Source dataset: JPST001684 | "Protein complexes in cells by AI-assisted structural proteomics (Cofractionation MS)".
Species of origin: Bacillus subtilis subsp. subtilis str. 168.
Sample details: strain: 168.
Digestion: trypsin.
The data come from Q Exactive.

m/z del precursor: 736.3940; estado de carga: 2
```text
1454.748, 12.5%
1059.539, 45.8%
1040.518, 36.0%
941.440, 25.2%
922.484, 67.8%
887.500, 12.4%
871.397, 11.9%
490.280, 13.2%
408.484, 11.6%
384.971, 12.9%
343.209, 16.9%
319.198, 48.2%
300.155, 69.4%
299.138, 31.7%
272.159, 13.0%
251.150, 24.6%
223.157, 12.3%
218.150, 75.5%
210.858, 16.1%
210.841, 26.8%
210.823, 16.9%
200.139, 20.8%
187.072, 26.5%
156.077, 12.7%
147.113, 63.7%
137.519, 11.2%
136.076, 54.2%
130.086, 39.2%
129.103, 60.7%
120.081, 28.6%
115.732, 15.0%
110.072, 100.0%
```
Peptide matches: {"EGIIHFEDVITAK": "99%"}
Calculated monoisotopic mass: 1470.7718 Da | Neutral mass: 1470.773 Da
Peak annotations: 147.113 (y1+ +K), 218.150 (y2+ +A), 319.198 (y3+ +T), 922.484 (y8+), 1059.539 (y9+ +H), 187.072 (b2+ +EG), 300.155 (b3+ +I), 941.440 (b8+), 1040.518 (b9+ +V), 129.103 (y1-H2O+), 130.086 (y1-NH3+), 200.139 (y2-H2O+), 272.159 (a3+), 223.157 (int IH-CO), 251.150 (int IH), 110.072 (imm(H)), 120.081 (imm(F))